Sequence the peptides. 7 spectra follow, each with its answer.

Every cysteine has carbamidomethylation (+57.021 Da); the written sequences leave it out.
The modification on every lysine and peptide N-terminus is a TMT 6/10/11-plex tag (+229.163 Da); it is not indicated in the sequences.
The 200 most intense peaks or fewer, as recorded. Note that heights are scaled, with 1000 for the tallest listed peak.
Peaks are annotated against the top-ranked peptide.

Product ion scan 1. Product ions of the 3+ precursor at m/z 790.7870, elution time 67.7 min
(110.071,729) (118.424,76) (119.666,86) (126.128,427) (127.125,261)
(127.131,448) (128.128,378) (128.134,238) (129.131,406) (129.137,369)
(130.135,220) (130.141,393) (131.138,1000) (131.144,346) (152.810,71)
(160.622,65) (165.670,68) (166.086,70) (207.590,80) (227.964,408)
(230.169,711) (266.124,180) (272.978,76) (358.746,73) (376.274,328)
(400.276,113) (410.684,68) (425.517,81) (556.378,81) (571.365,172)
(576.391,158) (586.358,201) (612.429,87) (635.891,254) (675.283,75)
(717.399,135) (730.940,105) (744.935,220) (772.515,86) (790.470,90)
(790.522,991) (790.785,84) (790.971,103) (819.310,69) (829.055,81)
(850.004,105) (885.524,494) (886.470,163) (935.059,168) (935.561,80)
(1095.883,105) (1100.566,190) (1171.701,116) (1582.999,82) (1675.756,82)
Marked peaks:
m/z 376.274: y1
m/z 717.399: y4
m/z 1171.701: y6
m/z 586.358: y6++
m/z 635.891: y7++
m/z 571.365: b3
m/z 886.470: b6
m/z 1100.566: b8
m/z 790.785: precursor+++
m/z 230.169: cleaved tag
m/z 126.128: reporter
m/z 127.125: reporter
m/z 127.131: reporter
m/z 128.128: reporter
m/z 128.134: reporter
m/z 129.131: reporter
m/z 129.137: reporter
m/z 130.135: reporter
m/z 130.141: reporter
m/z 131.138: reporter
m/z 131.144: reporter
Peptide call: LLDAEDVDVPKPDEK
Reliability: strong, 90%
Protein match: Muscle-specific protein 300 kDa (Msp300, M9MRD1) | Residues: 854-868

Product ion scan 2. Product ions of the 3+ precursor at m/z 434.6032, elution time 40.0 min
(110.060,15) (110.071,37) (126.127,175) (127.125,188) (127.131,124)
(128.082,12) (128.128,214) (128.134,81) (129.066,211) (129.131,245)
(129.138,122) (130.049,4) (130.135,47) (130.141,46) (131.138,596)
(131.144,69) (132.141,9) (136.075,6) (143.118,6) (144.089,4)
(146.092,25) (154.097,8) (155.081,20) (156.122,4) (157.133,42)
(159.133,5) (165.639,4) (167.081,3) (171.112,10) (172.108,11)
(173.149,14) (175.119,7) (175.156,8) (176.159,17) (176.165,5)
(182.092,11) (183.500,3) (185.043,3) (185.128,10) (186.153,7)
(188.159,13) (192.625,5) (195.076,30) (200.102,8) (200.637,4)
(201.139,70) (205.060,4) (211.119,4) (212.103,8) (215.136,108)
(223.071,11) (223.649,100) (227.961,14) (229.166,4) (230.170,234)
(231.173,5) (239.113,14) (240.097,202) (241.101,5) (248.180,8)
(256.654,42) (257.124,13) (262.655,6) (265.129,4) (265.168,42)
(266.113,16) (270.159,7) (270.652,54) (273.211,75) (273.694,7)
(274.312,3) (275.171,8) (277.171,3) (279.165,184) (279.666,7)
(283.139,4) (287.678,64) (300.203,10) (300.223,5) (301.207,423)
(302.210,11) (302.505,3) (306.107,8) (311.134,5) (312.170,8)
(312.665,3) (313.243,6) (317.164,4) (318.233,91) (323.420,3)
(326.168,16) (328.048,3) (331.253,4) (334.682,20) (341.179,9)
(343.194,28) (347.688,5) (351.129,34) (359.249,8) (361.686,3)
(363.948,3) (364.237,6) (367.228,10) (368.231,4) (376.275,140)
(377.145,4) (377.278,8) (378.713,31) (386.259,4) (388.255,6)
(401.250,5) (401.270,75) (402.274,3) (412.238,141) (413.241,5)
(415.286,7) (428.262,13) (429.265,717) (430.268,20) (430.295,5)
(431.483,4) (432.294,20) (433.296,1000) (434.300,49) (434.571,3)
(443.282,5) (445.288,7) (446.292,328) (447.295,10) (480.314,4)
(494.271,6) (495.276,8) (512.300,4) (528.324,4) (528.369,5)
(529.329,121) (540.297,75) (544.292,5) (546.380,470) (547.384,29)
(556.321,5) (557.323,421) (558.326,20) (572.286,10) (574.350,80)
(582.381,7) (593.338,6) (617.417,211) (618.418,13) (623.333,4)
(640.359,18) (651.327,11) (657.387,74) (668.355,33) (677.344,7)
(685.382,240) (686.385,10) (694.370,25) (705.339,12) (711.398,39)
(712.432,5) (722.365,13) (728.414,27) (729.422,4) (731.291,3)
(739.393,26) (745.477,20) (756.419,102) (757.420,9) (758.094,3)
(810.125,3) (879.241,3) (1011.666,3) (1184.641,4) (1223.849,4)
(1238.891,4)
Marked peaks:
m/z 376.275: y1
m/z 546.380: y3
m/z 273.694: y3++
m/z 617.417: y4
m/z 745.477: y5
m/z 301.207: b1
m/z 429.265: b2
m/z 557.323: b3
m/z 685.382: b4
m/z 756.419: b5
m/z 359.249: y1-NH3
m/z 415.286: y2-H2O
m/z 528.369: y3-H2O
m/z 412.238: b2-NH3
m/z 540.297: b3-NH3
m/z 668.355: b4-NH3
m/z 739.393: b5-NH3
m/z 273.211: a1
m/z 401.270: a2
m/z 529.329: a3
m/z 657.387: a4
m/z 143.118: internal LG-CO
m/z 157.133: internal AL-CO
m/z 171.112: internal LG
m/z 172.108: internal QA-CO
m/z 185.128: internal AL
m/z 200.102: internal QA
m/z 257.124: internal QQ
m/z 230.170: cleaved tag
m/z 126.127: reporter
m/z 127.125: reporter
m/z 127.131: reporter
m/z 128.128: reporter
m/z 128.134: reporter
m/z 129.131: reporter
m/z 129.138: reporter
m/z 130.135: reporter
m/z 130.141: reporter
m/z 131.138: reporter
m/z 131.144: reporter
m/z 132.141: reporter isotope
m/z 231.173: cleaved tag isotope
m/z 302.210: b1 isotope
m/z 377.278: y1 isotope
m/z 402.274: a2 isotope
m/z 413.241: b2-NH3 isotope
m/z 430.268: b2 isotope
m/z 547.384: y3 isotope
m/z 558.326: b3 isotope
m/z 618.418: y4 isotope
m/z 686.385: b4 isotope
m/z 757.420: b5 isotope
Peptide call: AQQQALGK
Reliability: very strong, 99%
Protein match: Myosin heavy chain 95F (jar, Q01989) | Residues: 1053-1060

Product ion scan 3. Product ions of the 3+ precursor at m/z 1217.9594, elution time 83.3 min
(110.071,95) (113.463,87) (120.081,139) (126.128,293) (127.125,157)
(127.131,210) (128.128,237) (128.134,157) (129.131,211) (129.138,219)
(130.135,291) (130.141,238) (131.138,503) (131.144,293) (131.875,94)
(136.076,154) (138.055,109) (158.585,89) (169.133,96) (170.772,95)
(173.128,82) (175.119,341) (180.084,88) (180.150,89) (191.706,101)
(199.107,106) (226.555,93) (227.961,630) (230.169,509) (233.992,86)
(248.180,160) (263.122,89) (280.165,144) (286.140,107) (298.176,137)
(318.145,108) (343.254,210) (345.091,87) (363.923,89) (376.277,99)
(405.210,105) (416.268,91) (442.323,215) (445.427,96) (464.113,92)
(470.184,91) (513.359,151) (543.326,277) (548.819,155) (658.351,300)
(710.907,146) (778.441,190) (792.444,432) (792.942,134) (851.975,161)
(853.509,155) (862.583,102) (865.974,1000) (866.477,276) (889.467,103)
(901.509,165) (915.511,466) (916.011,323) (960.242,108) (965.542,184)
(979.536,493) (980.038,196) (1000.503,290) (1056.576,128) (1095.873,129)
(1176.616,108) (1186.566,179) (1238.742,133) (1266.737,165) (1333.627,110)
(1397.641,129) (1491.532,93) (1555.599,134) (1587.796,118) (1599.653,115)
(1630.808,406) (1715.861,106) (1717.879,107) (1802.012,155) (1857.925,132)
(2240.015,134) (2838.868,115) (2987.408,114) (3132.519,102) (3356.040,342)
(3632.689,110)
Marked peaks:
m/z 175.119: y1
m/z 1397.641: y12
m/z 343.254: b1
m/z 442.323: b2
m/z 513.359: b3
m/z 548.819: b9++
m/z 1266.737: b11
m/z 710.907: b13++
m/z 792.444: b14++
m/z 865.974: b15++
m/z 915.511: b16++
m/z 979.536: b17++
m/z 543.326: y5-CH4SO
m/z 658.351: y6-CH4SO
m/z 1000.503: y9-CH4SO
m/z 1186.566: y11-CH4SO
m/z 1630.808: y15-CH4SO
m/z 1857.925: y17-CH4SO
m/z 853.509: b7-NH3
m/z 1587.796: b28-H2O++
m/z 1238.742: a11
m/z 280.165: internal PTV-H2O
m/z 286.140: internal ADV
m/z 298.176: internal PTV
m/z 318.145: internal PGY
m/z 120.081: imm F
m/z 136.076: imm Y
m/z 230.169: cleaved tag
m/z 126.128: reporter
m/z 127.125: reporter
m/z 127.131: reporter
m/z 128.128: reporter
m/z 128.134: reporter
m/z 129.131: reporter
m/z 129.138: reporter
m/z 130.135: reporter
m/z 130.141: reporter
m/z 131.138: reporter
m/z 131.144: reporter
m/z 792.942: b14++ isotope
m/z 866.477: b15++ isotope
m/z 916.011: b16++ isotope
m/z 980.038: b17++ isotope
Peptide call: LVAGGSRPEGLPGYFVQPTVFADVQDDM(+15.99)TIAR
Reliability: strong, 90%

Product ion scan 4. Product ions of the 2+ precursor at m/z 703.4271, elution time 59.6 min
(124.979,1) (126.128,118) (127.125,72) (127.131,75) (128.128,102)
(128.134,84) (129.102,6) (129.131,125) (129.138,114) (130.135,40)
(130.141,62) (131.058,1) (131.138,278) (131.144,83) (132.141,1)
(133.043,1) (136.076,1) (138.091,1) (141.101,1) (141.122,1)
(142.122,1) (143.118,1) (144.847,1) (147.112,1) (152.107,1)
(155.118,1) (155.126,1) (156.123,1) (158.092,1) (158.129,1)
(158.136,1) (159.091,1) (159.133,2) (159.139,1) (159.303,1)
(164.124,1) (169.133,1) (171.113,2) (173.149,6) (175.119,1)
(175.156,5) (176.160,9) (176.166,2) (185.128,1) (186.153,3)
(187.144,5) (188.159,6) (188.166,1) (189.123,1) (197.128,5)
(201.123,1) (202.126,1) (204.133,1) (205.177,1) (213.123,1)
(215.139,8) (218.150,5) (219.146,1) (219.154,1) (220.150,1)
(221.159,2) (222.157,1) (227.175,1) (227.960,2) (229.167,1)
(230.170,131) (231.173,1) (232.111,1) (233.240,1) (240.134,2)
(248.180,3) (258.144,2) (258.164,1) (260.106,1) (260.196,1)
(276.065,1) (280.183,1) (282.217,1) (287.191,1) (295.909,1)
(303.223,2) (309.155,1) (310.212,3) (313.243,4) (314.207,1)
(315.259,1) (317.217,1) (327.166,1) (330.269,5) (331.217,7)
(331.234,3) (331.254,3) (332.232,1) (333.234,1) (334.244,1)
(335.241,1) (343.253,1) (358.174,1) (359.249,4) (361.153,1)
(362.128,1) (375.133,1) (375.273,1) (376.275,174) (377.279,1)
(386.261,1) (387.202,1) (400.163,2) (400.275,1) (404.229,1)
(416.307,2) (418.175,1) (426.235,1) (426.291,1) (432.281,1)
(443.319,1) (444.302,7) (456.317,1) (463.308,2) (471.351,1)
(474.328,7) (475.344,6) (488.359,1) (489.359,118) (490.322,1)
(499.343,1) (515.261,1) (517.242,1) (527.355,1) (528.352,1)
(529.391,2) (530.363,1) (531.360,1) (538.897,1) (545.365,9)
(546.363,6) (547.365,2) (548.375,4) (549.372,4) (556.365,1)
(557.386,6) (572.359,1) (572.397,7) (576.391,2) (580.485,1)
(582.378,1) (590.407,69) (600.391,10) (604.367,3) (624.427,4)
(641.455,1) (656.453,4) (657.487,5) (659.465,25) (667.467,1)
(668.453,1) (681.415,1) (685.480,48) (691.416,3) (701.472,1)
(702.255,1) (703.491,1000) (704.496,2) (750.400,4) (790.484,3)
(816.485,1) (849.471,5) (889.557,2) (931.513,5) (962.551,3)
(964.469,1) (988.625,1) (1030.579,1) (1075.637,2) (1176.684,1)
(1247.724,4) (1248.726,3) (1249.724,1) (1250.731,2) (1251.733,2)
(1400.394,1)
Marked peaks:
m/z 376.275: y1
m/z 475.344: y2
m/z 750.400: y4
m/z 849.471: y5
m/z 962.551: y6
m/z 1075.637: y7
m/z 331.217: b1
m/z 444.302: b2
m/z 557.386: b3
m/z 656.453: b4
m/z 816.485: b5
m/z 931.513: b6
m/z 1030.579: b7
m/z 359.249: y1-NH3
m/z 572.359: y3-H2O
m/z 426.291: b2-H2O
m/z 303.223: a1
m/z 416.307: a2
m/z 529.391: a3
m/z 375.133: internal VCD
m/z 133.043: imm C(cam)
m/z 230.170: cleaved tag
m/z 126.128: reporter
m/z 127.125: reporter
m/z 127.131: reporter
m/z 128.128: reporter
m/z 128.134: reporter
m/z 129.131: reporter
m/z 129.138: reporter
m/z 130.135: reporter
m/z 130.141: reporter
m/z 131.138: reporter
m/z 131.144: reporter
m/z 132.141: reporter isotope
m/z 231.173: cleaved tag isotope
m/z 377.279: y1 isotope
Peptide call: TIIVCDVK
Reliability: very strong, 99%
Protein match: Splicing factor SRp54 (Srp54, O61646) | Residues: 165-172

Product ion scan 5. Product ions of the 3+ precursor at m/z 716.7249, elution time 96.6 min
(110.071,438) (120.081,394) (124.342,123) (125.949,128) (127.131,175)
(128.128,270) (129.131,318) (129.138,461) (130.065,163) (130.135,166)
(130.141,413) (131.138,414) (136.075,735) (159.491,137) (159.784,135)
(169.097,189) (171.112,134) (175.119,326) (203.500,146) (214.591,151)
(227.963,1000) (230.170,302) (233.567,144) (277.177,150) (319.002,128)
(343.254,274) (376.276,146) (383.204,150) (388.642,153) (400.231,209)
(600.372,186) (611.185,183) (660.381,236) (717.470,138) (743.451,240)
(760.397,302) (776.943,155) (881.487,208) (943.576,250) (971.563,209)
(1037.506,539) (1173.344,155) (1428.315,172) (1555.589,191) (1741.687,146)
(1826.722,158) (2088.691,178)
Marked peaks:
m/z 175.119: y1
m/z 400.231: y3
m/z 660.381: y5
m/z 943.576: y8
m/z 343.254: b1
m/z 600.372: b3
m/z 760.397: b4
m/z 1037.506: b6
m/z 383.204: y3-NH3
m/z 120.081: imm F
m/z 136.075: imm Y
m/z 230.170: cleaved tag
m/z 127.131: reporter
m/z 128.128: reporter
m/z 129.131: reporter
m/z 129.138: reporter
m/z 130.135: reporter
m/z 130.141: reporter
m/z 131.138: reporter
Peptide call: LAWCYNPALAVFLPQR
Reliability: very strong, 99%
Protein match: Phosphatidylinositol 4-kinase alpha (Pi4KIIIalpha, Q9U1K8) | Residues: 1605-1620

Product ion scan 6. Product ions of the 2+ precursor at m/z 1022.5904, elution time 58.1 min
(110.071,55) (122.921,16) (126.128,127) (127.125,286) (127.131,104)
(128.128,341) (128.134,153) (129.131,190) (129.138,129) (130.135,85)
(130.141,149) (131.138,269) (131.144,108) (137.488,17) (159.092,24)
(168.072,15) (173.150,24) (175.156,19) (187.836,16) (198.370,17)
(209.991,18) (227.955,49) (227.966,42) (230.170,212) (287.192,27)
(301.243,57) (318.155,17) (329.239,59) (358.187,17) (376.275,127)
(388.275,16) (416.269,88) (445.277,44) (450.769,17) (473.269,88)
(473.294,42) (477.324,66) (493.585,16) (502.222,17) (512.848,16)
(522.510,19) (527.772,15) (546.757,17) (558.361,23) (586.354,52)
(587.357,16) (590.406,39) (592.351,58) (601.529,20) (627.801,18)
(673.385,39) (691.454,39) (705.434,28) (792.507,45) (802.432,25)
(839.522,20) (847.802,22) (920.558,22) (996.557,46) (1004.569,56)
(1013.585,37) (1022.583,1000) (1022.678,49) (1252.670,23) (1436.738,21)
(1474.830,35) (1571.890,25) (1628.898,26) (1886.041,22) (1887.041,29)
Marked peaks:
m/z 376.275: y1
m/z 477.324: y2
m/z 590.406: y3
m/z 691.454: y4
m/z 792.507: y5
m/z 920.558: y6
m/z 1474.830: y11
m/z 1571.890: y12
m/z 1628.898: y13
m/z 329.239: b1
m/z 416.269: b2
m/z 473.294: b3
m/z 996.557: b8
m/z 1252.670: b10
m/z 301.243: a1
m/z 388.275: a2
m/z 1013.585: precursor-H2O++
m/z 1022.583: precursor++
m/z 230.170: cleaved tag
m/z 126.128: reporter
m/z 127.125: reporter
m/z 127.131: reporter
m/z 128.128: reporter
m/z 128.134: reporter
m/z 129.131: reporter
m/z 129.138: reporter
m/z 130.135: reporter
m/z 130.141: reporter
m/z 131.138: reporter
m/z 131.144: reporter
Peptide call: VSGPPSLEQQTTITK
Reliability: very strong, 99%
Protein match: LD38433p (Dmel\CG5112, Q9VBQ5) | Residues: 37-51

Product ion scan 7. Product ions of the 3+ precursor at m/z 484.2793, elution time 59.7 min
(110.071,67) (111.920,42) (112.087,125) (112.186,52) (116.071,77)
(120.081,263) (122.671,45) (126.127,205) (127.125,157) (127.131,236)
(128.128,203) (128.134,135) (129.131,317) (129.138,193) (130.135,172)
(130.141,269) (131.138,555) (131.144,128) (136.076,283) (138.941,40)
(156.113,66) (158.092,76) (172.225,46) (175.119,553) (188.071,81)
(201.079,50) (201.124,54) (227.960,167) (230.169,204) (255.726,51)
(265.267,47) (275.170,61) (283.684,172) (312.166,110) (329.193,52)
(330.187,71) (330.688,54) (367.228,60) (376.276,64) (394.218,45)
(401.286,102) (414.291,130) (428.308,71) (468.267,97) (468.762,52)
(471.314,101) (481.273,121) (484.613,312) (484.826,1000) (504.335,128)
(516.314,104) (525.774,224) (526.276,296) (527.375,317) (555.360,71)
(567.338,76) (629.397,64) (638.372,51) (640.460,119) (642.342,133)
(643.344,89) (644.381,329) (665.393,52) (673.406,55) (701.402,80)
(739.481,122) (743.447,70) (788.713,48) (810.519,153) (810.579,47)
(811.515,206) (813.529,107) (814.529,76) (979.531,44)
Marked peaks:
m/z 175.119: y1
m/z 401.286: y3
m/z 516.314: y4
m/z 629.397: y5
m/z 330.187: b4++
m/z 525.774: b7++
m/z 158.092: y1-NH3
m/z 642.342: b4-NH3
m/z 112.087: imm R-NH3
m/z 136.076: imm Y
m/z 230.169: cleaved tag
m/z 126.127: reporter
m/z 127.125: reporter
m/z 127.131: reporter
m/z 128.128: reporter
m/z 128.134: reporter
m/z 129.131: reporter
m/z 129.138: reporter
m/z 130.135: reporter
m/z 130.141: reporter
m/z 131.138: reporter
m/z 131.144: reporter
m/z 330.688: b4++ isotope
m/z 643.344: b4-NH3 isotope
Peptide call: SRGEYIDLLR
Reliability: very strong, 98%
Protein match: LD11307p (Dmel\CG8545, A1Z909) | Residues: 313-322

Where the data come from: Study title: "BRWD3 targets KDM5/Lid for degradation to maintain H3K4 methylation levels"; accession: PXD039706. The origin of the sample is Drosophila melanogaster. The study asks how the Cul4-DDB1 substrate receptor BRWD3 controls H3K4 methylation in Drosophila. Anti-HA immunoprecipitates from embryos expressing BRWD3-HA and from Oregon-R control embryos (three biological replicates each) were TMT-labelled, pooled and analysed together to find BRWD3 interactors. Sample details: material: embryos; time: 18-24 h after egg laying; extract: anti-HA immunoprecipitation; mixed conditions: BRWD3-HA IP and Oregon-R control IP, 3 replicates each. Proteins were digested with trypsin. Instrument: Orbitrap Fusion, HCD.